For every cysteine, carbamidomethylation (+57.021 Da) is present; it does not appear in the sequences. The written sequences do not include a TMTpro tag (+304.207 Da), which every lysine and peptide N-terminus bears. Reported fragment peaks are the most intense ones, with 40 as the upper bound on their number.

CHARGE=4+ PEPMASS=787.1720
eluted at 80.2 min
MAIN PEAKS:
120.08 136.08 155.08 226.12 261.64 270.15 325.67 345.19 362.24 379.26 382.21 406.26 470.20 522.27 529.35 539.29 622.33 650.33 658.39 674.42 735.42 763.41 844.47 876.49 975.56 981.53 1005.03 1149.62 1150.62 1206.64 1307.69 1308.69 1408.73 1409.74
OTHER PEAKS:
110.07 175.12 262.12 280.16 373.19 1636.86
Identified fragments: 175.12 is y1, 529.35 is y4, 658.39 is y5, 844.47 is y6, 981.53 is y7, 1149.62 is y9, 1206.64 is y10, 1307.69 is y11, 1408.73 is y12, 362.24 is b1, 522.27 is b2, 650.33 is b3, 763.41 is b4, 876.49 is b5, 975.56 is b6, 622.33 is a3, 735.42 is a4, 155.08 is int PG, 226.12 is int PGA, 262.12 is int FN, 373.19 is int PGAF, 110.07 is immonium H, 120.08 is immonium F, 136.08 is immonium Y, 1150.62 is y9+i, 1308.69 is y11+i, 1409.74 is y12+i
Candidate: GCQLLVYPGAFNLTTGPAHWELLQR - 99%
Molecular formula: C138[13C]7H222N36[15N]2O38S
Protein: Omega-amidase NIT2 (Nit2, Q9JHW2)
Taxon: Mus musculus

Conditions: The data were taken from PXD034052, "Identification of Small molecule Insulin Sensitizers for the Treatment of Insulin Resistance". The biological source of the sample is Mus musculus. Sample conditions: multiplex: pooled TMTpro-16plex channels of mixed experimental conditions. enzyme=trypsin. For these measurements the instrument was Orbitrap Eclipse and fragmentation was done by HCD.